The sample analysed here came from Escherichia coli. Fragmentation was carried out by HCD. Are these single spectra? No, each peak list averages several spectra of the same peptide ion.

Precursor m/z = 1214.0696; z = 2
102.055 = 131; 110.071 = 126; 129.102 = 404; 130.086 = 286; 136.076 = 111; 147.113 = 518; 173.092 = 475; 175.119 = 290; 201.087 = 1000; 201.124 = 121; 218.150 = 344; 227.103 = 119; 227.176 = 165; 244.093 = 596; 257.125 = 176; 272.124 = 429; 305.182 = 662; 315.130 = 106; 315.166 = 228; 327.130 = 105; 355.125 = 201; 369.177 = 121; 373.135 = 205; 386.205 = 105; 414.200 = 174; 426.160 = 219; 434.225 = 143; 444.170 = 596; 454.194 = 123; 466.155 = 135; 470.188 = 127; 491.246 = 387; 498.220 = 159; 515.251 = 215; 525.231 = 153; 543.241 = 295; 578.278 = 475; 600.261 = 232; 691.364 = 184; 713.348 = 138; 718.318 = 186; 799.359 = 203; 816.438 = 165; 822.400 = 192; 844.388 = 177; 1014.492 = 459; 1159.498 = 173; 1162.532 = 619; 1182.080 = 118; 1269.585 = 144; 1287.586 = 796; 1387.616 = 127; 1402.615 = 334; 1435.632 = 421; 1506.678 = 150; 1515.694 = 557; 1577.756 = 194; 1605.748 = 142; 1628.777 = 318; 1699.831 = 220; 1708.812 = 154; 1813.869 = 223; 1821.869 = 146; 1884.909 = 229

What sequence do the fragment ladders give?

The neutral mass of the precursor (m/z 1214.0696, 2+) is 2426.125 Da.

With water plus a proton (19.018) as the starting point, the y ladder from the C-terminus reads:
y1 147.113: +128.095 = K
y2 218.150: +71.037 = A
y3 305.182: +87.032 = S
y4 434.225: +129.043 = E
y5 491.246: +57.021 = G
y6 578.278: +87.032 = S
y7 691.364: +113.086 = L/I
y8 822.400: +131.036 = M
y? 1402.615: +580.215 = a stretch of undetermined residues
y? 1515.694: +113.079 = L/I
y? 1628.777: +113.083 = L/I
y? 1699.831: +71.054 = A
y? 1813.869: +114.038 = N
y? 1884.909: +71.040 = A
Going from the last y ion to the whole peptide (MH+): 542.22 = a stretch of undetermined residues

Reading the b ions from the N-terminus, with a proton (1.007) as the start:
b2 201.087: +200.080 = maybe A + E, or C + P; order not shown
b3 272.124: +71.037 = A
b5 444.170: +172.046 = maybe D + G; order not shown
b6 543.241: +99.071 = V
b? 799.359: +256.118 = a mass that would fit Q + Q
b? 1162.532: +363.173 = a stretch of undetermined residues
b? 1435.632: +273.100 = maybe S + W; order not shown
b? 1506.678: +71.046 = A
b? 1605.748: +99.070 = V

Joining the ladders at b 1162.532 and y 1402.615: 137.01 = D(+21.98)

Together the steps give [200.080]A[172.046]VANALLD[Cation:Na][273.100]AVMLSGESAK, with each open stretch written as its mass. L stands for leucine or isoleucine, which have the same mass.

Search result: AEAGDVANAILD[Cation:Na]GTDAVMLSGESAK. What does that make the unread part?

Gap 200.080 -> AE (200.080)
Gap 172.046 -> GD (172.048)
Gap 273.100 -> GTD (273.096)
Calculated mass 2426.125 Da; observed 2426.125 Da.

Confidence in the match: very high, 99%
Fragment ions: 201.087 = b2; 305.182 = y3; 1162.532 = b12; 244.093 = internal AGD; 444.170 = b5; 1515.694 = y15; 147.113 = y1; 578.278 = y6; 173.092 = a2; 272.124 = b3; 1435.632 = b15; 129.102 = y1-H2O; 491.246 = y5; 218.150 = y2; 1402.615 = y14; 1628.777 = y16; 543.241 = b6; 130.086 = y1-NH3; 1884.909 = y19; 1813.869 = y18; 1699.831 = y17; 426.160 = b5-H2O; 515.251 = a6; 373.135 = internal EAGD; 799.359 = b9; 1577.756 = a17; 822.400 = y8; 691.364 = y7; 257.125 = internal ANA; 227.176 = internal IL; 525.231 = b6-H2O; 1506.678 = b16; 434.225 = y4; 1605.748 = b17; 102.055 = immonium E; 201.124 = y2-NH3